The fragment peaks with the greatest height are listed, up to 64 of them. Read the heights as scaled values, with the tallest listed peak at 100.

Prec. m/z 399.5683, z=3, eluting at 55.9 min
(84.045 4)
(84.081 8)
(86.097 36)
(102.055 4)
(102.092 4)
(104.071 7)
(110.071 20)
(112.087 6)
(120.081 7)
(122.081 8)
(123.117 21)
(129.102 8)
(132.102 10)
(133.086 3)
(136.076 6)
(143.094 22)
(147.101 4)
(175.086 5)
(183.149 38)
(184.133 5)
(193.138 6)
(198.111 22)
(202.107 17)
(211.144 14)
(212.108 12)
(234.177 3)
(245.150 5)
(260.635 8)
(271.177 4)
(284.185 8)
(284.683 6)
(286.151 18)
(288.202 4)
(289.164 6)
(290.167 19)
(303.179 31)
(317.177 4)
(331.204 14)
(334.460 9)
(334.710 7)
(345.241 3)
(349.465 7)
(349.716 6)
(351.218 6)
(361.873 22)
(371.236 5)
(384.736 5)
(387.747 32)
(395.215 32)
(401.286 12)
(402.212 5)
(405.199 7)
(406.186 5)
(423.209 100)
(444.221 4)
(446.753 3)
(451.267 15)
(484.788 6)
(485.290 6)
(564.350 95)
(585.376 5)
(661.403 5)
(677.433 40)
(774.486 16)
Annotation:
- 84.045: imm. E-H2O
- 86.097: imm. L/I
- 102.055: imm. E
- 110.071: imm. H
- 112.087: imm. R-NH3
- 132.102: y1
- 136.076: imm. Y
- 183.149: internal-PL-CO
- 211.144: internal-PL
- 212.108: b3++
- 260.635: b4++
- 271.177: y2-NH3
- 286.151: b2
- 288.202: y2
- 317.177: b5++
- 387.747: y6++
- 395.215: a3
- 401.286: y3
- 405.199: b3-H2O
- 406.186: b3-NH3
- 423.209: b3
- 564.350: y4
- 677.433: y5
- 774.486: y6
Candidates:
- REHPLYLRL [99%]
Monoisotopic mass: 1195.6826 Da | Error: +0.4 ppm | Matched intensity: 59% | Bond coverage: 7 of 8 | Source protein: Ras association domain-containing protein 3 (RASSF3, Q86WH2) | Location: 161-169 | Protein's organism: Homo sapiens | Observed mass: 1195.683 Da | Order taken from the database: R1-E2

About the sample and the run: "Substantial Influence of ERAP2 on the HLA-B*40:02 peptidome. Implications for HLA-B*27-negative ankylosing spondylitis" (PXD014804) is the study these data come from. The sample originates from Homo sapiens. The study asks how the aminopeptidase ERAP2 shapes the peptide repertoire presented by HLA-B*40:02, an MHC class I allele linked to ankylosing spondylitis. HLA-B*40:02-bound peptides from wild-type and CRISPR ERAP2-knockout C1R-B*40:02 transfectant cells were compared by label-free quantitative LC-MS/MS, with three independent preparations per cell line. Recorded for this sample: strain: HMy2.C1R transfected with HLA-B*40:02; material: B lymphoblastoid cells; extract: HLA class I-bound peptides (W6/32 immunoaffinity, acid elution). Peptides analyzed as is, no protease digest. The spectra come from Q Exactive, and fragmentation was by HCD.